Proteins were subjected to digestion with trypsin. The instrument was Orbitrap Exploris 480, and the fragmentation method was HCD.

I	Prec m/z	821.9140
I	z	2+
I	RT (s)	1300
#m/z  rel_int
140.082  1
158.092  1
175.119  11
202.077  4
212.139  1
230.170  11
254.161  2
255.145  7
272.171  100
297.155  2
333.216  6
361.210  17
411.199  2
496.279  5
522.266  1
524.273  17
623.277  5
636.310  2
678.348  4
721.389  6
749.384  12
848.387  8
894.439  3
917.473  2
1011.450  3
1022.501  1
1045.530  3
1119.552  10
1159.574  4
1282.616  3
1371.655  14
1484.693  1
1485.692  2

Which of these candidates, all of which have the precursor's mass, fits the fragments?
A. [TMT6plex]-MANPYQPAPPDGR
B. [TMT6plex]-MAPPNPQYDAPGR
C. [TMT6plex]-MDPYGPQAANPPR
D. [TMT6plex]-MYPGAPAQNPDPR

The answer is D. Matched fragment ions of the b and y series: 3 for A, 3 for B, 5 for C and 14 for D.

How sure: 99%
Peak labels: 175.119 (y1), 272.171 (y2), 894.439 (y8), 1022.501 (y10), 1119.552 (y11), 1282.616 (y12), 361.210 (b1), 524.273 (b2), 678.348 (b4), 749.384 (b5), 917.473 (b7), 1045.530 (b8), 1159.574 (b9), 1371.655 (b11), 158.092 (y1-NH3), 254.161 (y2-H2O), 255.145 (y2-NH3), 333.216 (a1), 496.279 (a2), 721.389 (a5), 297.155 (internal PAQ), 411.199 (internal PAQN), 522.266 (internal PGAPAQ), 623.277 (internal PAQNPD), 230.170 (intact tag)